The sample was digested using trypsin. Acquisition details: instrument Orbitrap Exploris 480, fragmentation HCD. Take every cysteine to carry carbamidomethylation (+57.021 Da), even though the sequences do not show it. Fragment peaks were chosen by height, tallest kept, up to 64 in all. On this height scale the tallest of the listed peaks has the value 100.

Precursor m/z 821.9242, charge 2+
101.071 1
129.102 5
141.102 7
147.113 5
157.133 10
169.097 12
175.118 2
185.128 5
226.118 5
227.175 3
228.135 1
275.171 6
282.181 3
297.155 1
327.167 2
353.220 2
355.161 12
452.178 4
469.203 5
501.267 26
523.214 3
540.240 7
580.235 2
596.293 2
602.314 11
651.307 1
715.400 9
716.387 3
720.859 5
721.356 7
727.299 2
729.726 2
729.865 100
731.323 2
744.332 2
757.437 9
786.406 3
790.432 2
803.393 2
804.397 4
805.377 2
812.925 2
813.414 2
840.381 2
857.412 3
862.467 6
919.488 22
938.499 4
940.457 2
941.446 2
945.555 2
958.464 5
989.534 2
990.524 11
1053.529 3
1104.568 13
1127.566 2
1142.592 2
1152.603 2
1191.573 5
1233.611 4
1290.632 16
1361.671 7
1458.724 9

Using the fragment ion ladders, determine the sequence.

The precursor, m/z 821.9242 with charge state 2+, has neutral mass 1641.834 Da.

In the y series, reading runs from the C-terminus and begins at water plus a proton (19.018):
y1 147.113: +128.095 = K
y ion 275.171: +128.058 = a gap that could be Q, or A + G
y ion 501.267: +226.096 = a gap that could be E + P
y ion 602.314: +101.047 = T
y ion 715.400: +113.086 = L/I
y ion 862.467: +147.067 = F
y ion 919.488: +57.021 = G
y ion 990.524: +71.036 = A
y ion 1104.568: +114.044 = N
y ion 1233.611: +129.043 = E
y ion 1290.632: +57.021 = G
y ion 1361.671: +71.039 = A
y ion 1458.724: +97.053 = P
Going from the last y ion to the whole peptide (MH+): 184.12 = a gap that could be A + L/I

b series read N-terminus first; origin at a proton (1.007):
b2 185.128: +184.121 = a gap that could be A + L/I
b3 282.181: +97.053 = P
b4 353.220: +71.039 = A
b ion 1142.592: +789.372 = a gap (residues unknown)

Partial sequence: [184.121 Da]PAGENAGFLT[226.096 Da][128.058 Da]K. Leu and Ile weigh the same, so both are written L.

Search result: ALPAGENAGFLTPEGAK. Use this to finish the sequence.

Gap 184.121 -> AL (184.121)
Gap 226.096 -> PE (226.095)
Gap 128.058 -> GA (128.059)
The whole peptide comes to 1641.836 Da, against 1641.834 measured.

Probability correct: 0.99
Annotated peaks:
- 129.10: y1-H2O
- 141.10: internal PA-CO
- 147.11: y1
- 157.13: a2
- 169.10: internal PA
- 185.13: b2
- 226.12: internal PAG
- 275.17: y3
- 282.18: b3
- 353.22: b4
- 355.16: internal PAGE
- 469.20: internal PAGEN
- 501.27: y5
- 540.24: internal PAGENA
- 602.31: y6
- 715.40: y7
- 720.86: y15-H2O++
- 721.36: y15-NH3++
- 729.87: y15++
- 786.41: y16++
- 812.93: prec-H2O++
- 813.41: prec-NH3++
- 862.47: y8
- 919.49: y9
- 990.52: y10
- 1104.57: y11
- 1142.59: b12
- 1233.61: y12
- 1290.63: y13
- 1361.67: y14
- 1458.72: y15